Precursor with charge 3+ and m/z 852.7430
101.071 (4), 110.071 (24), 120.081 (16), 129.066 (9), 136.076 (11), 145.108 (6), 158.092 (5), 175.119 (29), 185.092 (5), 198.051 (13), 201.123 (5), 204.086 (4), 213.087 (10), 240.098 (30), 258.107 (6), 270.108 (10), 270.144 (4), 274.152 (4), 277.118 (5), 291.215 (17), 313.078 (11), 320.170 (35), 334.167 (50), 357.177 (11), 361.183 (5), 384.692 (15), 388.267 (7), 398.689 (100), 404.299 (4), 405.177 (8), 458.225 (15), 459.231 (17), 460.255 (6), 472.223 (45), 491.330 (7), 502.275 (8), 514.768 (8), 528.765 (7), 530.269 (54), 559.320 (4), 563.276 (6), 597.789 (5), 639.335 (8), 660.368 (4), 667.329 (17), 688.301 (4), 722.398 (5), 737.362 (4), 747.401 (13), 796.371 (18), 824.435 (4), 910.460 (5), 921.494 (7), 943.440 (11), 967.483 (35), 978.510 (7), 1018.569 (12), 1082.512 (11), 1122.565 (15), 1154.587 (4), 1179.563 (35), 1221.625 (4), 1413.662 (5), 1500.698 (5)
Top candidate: [iTRAQ4plex]-EANAHEFISSFPDGYSTVVGER
P(correct): 0.99
Elemental formula: C110[13C]3H166N29[15N]O38; Backbone bonds with an ion: 18 of 21; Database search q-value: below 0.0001; From protein: Mitochondrial potassium channel ATP-binding subunit (Abcb8, Q9CXJ4); Protein positions: 569-590; Taxon: Mus musculus
What each peak is:
| m/z | ion |
|---|---|
| 175.119 | y1 |
| 361.183 | y3 |
| 460.255 | y4 |
| 559.320 | y5 |
| 660.368 | y6 |
| 747.401 | y7 |
| 910.460 | y8 |
| 967.483 | y9 |
| 1082.512 | y10 |
| 1179.563 | y11 |
| 1413.662 | y13 |
| 1500.698 | y14 |
| 274.152 | b1 |
| 459.231 | b3 |
| 530.269 | b4 |
| 667.329 | b5 |
| 334.167 | b5^2 |
| 796.371 | b6 |
| 398.689 | b6^2 |
| 943.440 | b7 |
| 472.223 | b7^2 |
| 528.765 | b8^2 |
| 158.092 | y1-NH3 |
| 563.276 | b9-H2O^2 |
| 502.275 | a4 |
| 639.335 | a5 |
| 185.092 | int(PD-CO) |
| 201.123 | int(IS) |
| 213.087 | int(PD) |
| 270.108 | int(PDG) |
| 277.118 | int(EF) |
| 110.071 | H immonium |
| 120.081 | F immonium |
| 136.076 | Y immonium |
| 145.108 | tag ion |

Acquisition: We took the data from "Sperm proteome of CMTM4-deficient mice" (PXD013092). Source species: Mus musculus. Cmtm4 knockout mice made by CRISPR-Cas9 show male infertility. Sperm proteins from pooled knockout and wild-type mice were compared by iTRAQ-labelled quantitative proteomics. Proteolytic enzyme: trypsin. The instrument was Q Exactive.